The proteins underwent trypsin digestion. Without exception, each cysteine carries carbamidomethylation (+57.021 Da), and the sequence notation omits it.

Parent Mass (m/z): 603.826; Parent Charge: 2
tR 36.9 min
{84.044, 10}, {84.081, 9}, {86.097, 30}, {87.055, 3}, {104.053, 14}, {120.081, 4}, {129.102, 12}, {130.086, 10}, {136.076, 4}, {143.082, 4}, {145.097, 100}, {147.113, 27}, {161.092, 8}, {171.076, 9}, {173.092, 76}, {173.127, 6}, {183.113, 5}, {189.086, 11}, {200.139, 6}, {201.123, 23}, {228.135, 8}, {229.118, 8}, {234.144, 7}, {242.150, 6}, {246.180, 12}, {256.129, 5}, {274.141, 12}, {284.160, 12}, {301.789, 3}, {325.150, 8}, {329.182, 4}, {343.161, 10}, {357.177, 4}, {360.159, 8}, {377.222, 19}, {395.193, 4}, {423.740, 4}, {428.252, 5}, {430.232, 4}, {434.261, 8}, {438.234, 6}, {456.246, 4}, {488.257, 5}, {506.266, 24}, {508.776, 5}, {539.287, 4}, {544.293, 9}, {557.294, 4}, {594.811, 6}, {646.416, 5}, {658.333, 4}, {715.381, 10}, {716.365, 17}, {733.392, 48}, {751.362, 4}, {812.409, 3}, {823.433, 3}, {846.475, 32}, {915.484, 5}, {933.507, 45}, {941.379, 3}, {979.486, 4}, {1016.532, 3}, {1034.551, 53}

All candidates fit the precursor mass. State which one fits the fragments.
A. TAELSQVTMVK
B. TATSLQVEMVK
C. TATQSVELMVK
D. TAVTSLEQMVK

Choice B (TATSLQVEMVK).

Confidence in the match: 99%
Assignments:
| m/z | ion |
|---|---|
| 84.044 | imm E-H2O |
| 84.081 | imm K-NH3 |
| 86.097 | imm L/I |
| 104.053 | imm M |
| 129.102 | y1-H2O+ |
| 130.086 | y1-NH3+ |
| 145.097 | a2+ |
| 147.113 | y1+ |
| 161.092 | internal-TS-CO |
| 171.076 | internal-TS-H2O |
| 173.092 | b2+ |
| 173.127 | internal-SL-CO |
| 183.113 | internal-SL-H2O |
| 189.086 | internal-TS |
| 200.139 | internal-QV-CO |
| 201.123 | internal-SL |
| 228.135 | internal-QV |
| 229.118 | internal-VE |
| 242.150 | internal-LQ |
| 246.180 | y2+ |
| 256.129 | b3-H2O+ |
| 274.141 | b3+ |
| 329.182 | internal-SLQ |
| 343.161 | b4-H2O+ |
| 357.177 | internal-QVE |
| 360.159 | internal-VEM |
| 377.222 | y3+ |
| 423.740 | y7++ |
| 428.252 | internal-SLQV |
| 430.232 | internal-TSLQ |
| 456.246 | b5-H2O+ |
| 488.257 | y4-H2O+ |
| 506.266 | y4+ |
| 508.776 | y9-H2O++ |
| 544.293 | y10-H2O++ |
| 594.811 | p-H2O++ |
| 715.381 | y6-H2O+ |
| 716.365 | y6-NH3+ |
| 733.392 | y6+ |
| 812.409 | b8-H2O+ |
| 846.475 | y7+ |
| 933.507 | y8+ |
| 1016.532 | y9-H2O+ |
| 1034.551 | y9+ |